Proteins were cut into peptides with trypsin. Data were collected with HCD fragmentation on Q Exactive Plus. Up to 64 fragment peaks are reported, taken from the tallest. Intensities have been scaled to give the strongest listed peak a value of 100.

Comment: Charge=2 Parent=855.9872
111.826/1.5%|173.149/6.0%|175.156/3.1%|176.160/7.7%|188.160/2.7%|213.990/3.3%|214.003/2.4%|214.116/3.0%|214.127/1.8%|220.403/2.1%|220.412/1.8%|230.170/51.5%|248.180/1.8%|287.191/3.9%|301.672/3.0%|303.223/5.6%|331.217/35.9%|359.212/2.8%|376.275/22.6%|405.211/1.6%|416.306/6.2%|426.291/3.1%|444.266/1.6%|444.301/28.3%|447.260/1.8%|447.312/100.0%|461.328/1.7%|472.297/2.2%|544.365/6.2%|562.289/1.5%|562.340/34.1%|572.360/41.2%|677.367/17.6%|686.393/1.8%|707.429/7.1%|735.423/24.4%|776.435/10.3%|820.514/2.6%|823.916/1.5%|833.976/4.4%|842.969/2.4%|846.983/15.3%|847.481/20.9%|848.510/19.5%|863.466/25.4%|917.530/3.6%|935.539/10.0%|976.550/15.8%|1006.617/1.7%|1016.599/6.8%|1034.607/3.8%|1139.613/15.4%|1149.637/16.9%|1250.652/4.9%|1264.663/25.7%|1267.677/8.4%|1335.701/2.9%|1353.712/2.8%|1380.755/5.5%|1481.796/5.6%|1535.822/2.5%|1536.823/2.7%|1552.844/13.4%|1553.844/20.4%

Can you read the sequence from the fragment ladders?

Given a precursor m/z of 855.9872 and a charge of 2+, the neutral mass equals 1709.960 Da.

Take water plus a proton (19.018) as the start and read the y series from the C-terminus:
y1 376.275: +357.257 = K(+229.16)
y2 447.312: +71.037 = A
y3 562.340: +115.028 = D
y4 677.367: +115.027 = D
y5 776.435: +99.068 = V
y6 863.466: +87.031 = S
y7 976.550: +113.084 = L/I
y8 1139.613: +163.063 = Y
y9 1267.677: +128.064 = Q
y10 1380.755: +113.078 = L/I
Interval from the last y ion to the full peptide (MH+): 330.21 = T with the terminal +229.16

Beginning at a proton (1.007), read the b ions from the N-terminus:
b1 331.217: +330.210 = T with the terminal +229.16
b2 444.301: +113.084 = L/I
b3 572.360: +128.059 = Q
b4 735.423: +163.063 = Y
b5 848.510: +113.087 = L/I
b6 935.539: +87.029 = S
b7 1034.607: +99.068 = V
b8 1149.637: +115.030 = D
b9 1264.663: +115.026 = D
b10 1335.701: +71.038 = A
Difference between MH+ less water and the last b ion: 357.26 = K(+229.16)

Sequence matched: (+229.16)-TLQYLSVDDAK(+229.16) (theoretical mass 1709.961 Da). The ladders do not distinguish L from I.

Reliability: 0.99
Fragment assignments: 376.275 y1 | 447.312 y2 | 562.340 y3 | 677.367 y4 | 776.435 y5 | 863.466 y6 | 976.550 y7 | 1139.613 y8 | 1267.677 y9 | 1380.755 y10 | 331.217 b1 | 444.301 b2 | 572.360 b3 | 735.423 b4 | 848.510 b5 | 935.539 b6 | 1034.607 b7 | 1149.637 b8 | 1264.663 b9 | 1335.701 b10 | 1250.652 y9-17 | 426.291 b2-18 | 917.530 b6-18 | 1016.599 b7-18 | 303.223 a1 | 416.306 a2 | 544.365 a3 | 707.429 a4 | 820.514 a5 | 1006.617 a7 | 846.983 prec-18(2+) | 847.481 prec-17(2+) | 405.211 LQY internal | 230.170 intact tag